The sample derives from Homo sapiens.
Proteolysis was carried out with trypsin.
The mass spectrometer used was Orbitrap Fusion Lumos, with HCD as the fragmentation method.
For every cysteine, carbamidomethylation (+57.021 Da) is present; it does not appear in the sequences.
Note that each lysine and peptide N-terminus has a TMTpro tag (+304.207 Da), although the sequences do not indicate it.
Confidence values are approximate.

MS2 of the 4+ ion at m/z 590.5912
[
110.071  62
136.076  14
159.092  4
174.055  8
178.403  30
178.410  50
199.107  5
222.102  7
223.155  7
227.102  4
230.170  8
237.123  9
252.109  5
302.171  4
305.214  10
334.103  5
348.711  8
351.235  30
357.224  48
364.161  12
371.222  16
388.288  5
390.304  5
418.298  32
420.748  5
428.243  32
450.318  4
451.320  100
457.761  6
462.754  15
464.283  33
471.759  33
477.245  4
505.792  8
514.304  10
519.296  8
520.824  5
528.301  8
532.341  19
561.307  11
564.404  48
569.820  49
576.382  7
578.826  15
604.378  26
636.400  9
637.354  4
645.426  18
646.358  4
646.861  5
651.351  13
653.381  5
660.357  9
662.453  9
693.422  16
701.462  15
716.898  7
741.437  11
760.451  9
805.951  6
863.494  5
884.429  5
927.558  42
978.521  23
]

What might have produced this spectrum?
LWHNSITYIPEHIK (near certain, 99%)

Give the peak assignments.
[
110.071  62 H immonium
136.076  14 Y immonium
159.092  4 W immonium
174.055  8 none
178.403  30 none
178.410  50 none
199.107  5 internal PE-CO
222.102  7 none
223.155  7 none
227.102  4 internal PE
230.170  8 none
237.123  9 none
252.109  5 internal HN
302.171  4 internal SIT
305.214  10 whole tag
334.103  5 none
348.711  8 none
351.235  30 y(3)++
357.224  48 none
364.161  12 internal PEH
371.222  16 b(3)++
388.288  5 none
390.304  5 a(1)+
418.298  32 b(1)+
420.748  5 none
428.243  32 b(4)++
450.318  4 none
451.320  100 y(1)+
457.761  6 none
462.754  15 b(5)-H2O++
464.283  33 y(5)++
471.759  33 b(5)++
477.245  4 internal IPEH
505.792  8 none
514.304  10 none
519.296  8 b(6)-H2O++
520.824  5 y(6)++
528.301  8 b(6)++
532.341  19 none
561.307  11 none
564.404  48 y(2)+
569.820  49 b(7)-H2O++
576.382  7 a(2)+
578.826  15 b(7)++
604.378  26 b(2)+
636.400  9 none
637.354  4 none
645.426  18 none
646.358  4 none
646.861  5 none
651.351  13 b(8)-H2O++
653.381  5 none
660.357  9 b(8)++
662.453  9 none
693.422  16 none
701.462  15 y(3)+
716.898  7 b(9)++
741.437  11 b(3)+
760.451  9 none
805.951  6 none
863.494  5 none
884.429  5 none
927.558  42 y(5)+
978.521  23 none
]

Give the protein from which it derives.
Volume-regulated anion channel subunit LRRC8C (LRRC8C, Q8TDW0), residues 644 to 657.

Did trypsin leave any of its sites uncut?
Count: 0.

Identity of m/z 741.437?
The peak at m/z 741.437 is b(3)+: the first 3 residues (LWH), charge 1+.

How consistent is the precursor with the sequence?
Using the theoretical m/z of 590.5909, one obtains an error of +0.5 ppm.